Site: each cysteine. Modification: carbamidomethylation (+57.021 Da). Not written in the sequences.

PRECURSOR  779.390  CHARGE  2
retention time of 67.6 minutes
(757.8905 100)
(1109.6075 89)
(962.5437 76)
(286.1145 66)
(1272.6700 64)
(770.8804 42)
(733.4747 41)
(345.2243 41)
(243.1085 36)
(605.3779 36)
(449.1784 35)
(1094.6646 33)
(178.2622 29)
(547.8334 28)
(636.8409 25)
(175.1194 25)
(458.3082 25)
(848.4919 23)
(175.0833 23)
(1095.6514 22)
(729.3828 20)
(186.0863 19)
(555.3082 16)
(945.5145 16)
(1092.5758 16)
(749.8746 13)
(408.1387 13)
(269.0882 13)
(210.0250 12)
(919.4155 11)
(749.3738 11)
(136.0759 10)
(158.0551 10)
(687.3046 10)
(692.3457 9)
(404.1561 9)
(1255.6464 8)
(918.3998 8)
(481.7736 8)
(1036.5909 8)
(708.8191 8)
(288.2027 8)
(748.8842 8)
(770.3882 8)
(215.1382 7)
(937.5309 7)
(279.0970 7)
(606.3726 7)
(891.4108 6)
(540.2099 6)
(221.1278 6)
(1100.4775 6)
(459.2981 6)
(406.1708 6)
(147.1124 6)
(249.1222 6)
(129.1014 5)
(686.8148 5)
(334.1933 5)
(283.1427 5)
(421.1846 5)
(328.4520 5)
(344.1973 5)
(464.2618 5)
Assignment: (+43.01)-GGQYFNDKFIGLR 0.90
Molecular formula: C71H104N20O20
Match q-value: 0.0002
Species: Mus musculus
Neutral mass: 1556.765 Da
Order not fixed by the main ion series: none
Labelled peaks:
(757.8905 100) "unassigned"
(1109.6075 89) "y9"
(962.5437 76) "y8"
(286.1145 66) "b3"
(1272.6700 64) "y10"
(770.8804 42) "prec-NH3^2"
(733.4747 41) "y6"
(345.2243 41) "y3"
(243.1085 36) "unassigned"
(605.3779 36) "y5"
(449.1784 35) "b4"
(1094.6646 33) "unassigned"
(178.2622 29) "unassigned"
(547.8334 28) "unassigned"
(636.8409 25) "y10^2"
(175.1194 25) "y1"
(458.3082 25) "y4"
(848.4919 23) "y7"
(175.0833 23) "unassigned"
(1095.6514 22) "unassigned"
(729.3828 20) "y12^2"
(186.0863 19) "internal GQ"
(555.3082 16) "y9^2"
(945.5145 16) "y8-NH3"
(1092.5758 16) "y9-NH3"
(749.8746 13) "unassigned"
(408.1387 13) "unassigned"
(269.0882 13) "b3-NH3"
(210.0250 12) "unassigned"
(919.4155 11) "unassigned"
(749.3738 11) "unassigned"
(136.0759 10) "imm Y"
(158.0551 10) "b2"
(687.3046 10) "unassigned"
(692.3457 9) "b12^2"
(404.1561 9) "unassigned"
(1255.6464 8) "y10-NH3"
(918.3998 8) "unassigned"
(481.7736 8) "y8^2"
(1036.5909 8) "unassigned"
(708.8191 8) "unassigned"
(288.2027 8) "y2"
(748.8842 8) "unassigned"
(770.3882 8) "prec-H2O^2"
(215.1382 7) "unassigned"
(937.5309 7) "unassigned"
(279.0970 7) "unassigned"
(606.3726 7) "unassigned"
(891.4108 6) "unassigned"
(540.2099 6) "internal YFND"
(221.1278 6) "unassigned"
(1100.4775 6) "b9"
(459.2981 6) "unassigned"
(406.1708 6) "unassigned"
(147.1124 6) "unassigned"
(249.1222 6) "unassigned"
(129.1014 5) "unassigned"
(686.8148 5) "unassigned"
(334.1933 5) "unassigned"
(283.1427 5) "unassigned"
(421.1846 5) "a4"
(328.4520 5) "unassigned"
(344.1973 5) "unassigned"
(464.2618 5) "unassigned"

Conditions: This sample is of Mus musculus origin. The study profiles the protein composition of 80S monosomes purified from nine adult mouse tissues to look for tissue-specific ribosome heterogeneity. It also profiles testes at 1, 2, 3 and 4 weeks after birth to follow ribosome composition during testis development. The sample: material: brain; time: adult; extract: 80S ribosome (monosome) proteins. Proteolysis was carried out with trypsin. Instrument: Orbitrap Fusion Lumos, HCD.